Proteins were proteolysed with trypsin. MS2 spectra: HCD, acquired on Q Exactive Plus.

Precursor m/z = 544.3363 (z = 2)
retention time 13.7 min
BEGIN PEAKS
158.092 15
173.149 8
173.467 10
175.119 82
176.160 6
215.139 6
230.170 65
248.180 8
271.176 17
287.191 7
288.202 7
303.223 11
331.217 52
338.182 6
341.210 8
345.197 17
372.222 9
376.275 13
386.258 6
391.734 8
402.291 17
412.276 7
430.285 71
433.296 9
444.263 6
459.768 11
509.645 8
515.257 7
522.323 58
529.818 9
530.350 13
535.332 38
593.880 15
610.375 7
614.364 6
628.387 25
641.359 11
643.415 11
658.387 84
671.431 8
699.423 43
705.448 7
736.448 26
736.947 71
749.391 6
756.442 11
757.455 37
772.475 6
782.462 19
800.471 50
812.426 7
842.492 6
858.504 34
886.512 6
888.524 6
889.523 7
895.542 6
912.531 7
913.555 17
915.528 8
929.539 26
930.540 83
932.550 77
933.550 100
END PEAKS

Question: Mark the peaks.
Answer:
y1: 175.119
y2: 288.202
y6: 658.387
y7: 757.455
b1: 331.217
b2: 430.285
b4: 628.387
b5: 699.423
b6: 800.471
b7: 913.555
y1-NH3: 158.092
y2-NH3: 271.176
y3-NH3: 372.222
y6-NH3: 641.359
b2-H2O: 412.276
b4-H2O: 610.375
b6-H2O: 782.462
b7-H2O: 895.542
a1: 303.223
a2: 402.291
a5: 671.431
a6: 772.475
precursor-H2O(2+): 535.332
int. TL: 215.139
intact tag: 230.170

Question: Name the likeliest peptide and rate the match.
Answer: [TMT6plex]-TVPTATLR [0.99]

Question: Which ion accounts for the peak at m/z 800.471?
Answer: mz=800.471; ion=b6; description=the first 6 residues (TVPTAT), charge 1+

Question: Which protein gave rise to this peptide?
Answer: Guanine nucleotide-exchange factor SEC12 (CTHT_0024240, G0S5B7, Chaetomium thermophilum), residues 2 to 9.